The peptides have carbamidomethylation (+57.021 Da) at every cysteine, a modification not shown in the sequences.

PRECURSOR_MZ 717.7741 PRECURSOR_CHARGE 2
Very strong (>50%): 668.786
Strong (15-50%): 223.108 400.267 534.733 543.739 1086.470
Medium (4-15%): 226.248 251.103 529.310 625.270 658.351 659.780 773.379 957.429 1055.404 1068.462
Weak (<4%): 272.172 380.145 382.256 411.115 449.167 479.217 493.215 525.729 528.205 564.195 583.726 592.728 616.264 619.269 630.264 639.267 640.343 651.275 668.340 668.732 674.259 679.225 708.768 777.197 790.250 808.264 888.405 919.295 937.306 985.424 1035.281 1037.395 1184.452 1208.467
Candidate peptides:
* SYES(ph)DDEEPRK: 0.99
Modified residues: phosphorylation on S4
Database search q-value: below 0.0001
Observed mass: 1433.534 Da
Residues the ladder does not order: P9-K11
Annotation:
m/z 223.108: a2
m/z 251.103: b2
m/z 380.145: b3
m/z 382.256: y3-H2O
m/z 400.267: y3
m/z 449.167: b4-H3PO4
m/z 479.217: y8-H3PO4^2
m/z 528.205: y8^2
m/z 529.310: y4
m/z 543.739: y9-H3PO4^2
m/z 564.195: b5-H3PO4
m/z 583.726: y9-H2O^2
m/z 592.728: y9^2
m/z 625.270: y10-H3PO4^2
m/z 640.343: y5-H2O
m/z 658.351: y5
m/z 668.786: prec-H3PO4^2
m/z 674.259: y10^2
m/z 679.225: b6-H3PO4
m/z 708.768: prec-H2O^2
m/z 773.379: y6
m/z 777.197: b6
m/z 808.264: b7-H3PO4
m/z 888.405: y7
m/z 937.306: b8-H3PO4
m/z 957.429: y8-H3PO4
m/z 1035.281: b8
m/z 1037.395: y8-H2O
m/z 1055.404: y8
m/z 1086.470: y9-H3PO4
m/z 1184.452: y9

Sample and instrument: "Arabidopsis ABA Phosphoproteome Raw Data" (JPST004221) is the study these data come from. Sample species: Arabidopsis thaliana. Sample conditions: strain: Col-0; genotype: wild type; material: shoot; treatment: abscisic acid (ABA); dose: 50 µM; time: 90 min; extract: phosphopeptide enrichment (HAMMOC). enzyme=trypsin. The measurements used Q Exactive as the mass spectrometer and HCD for fragmentation.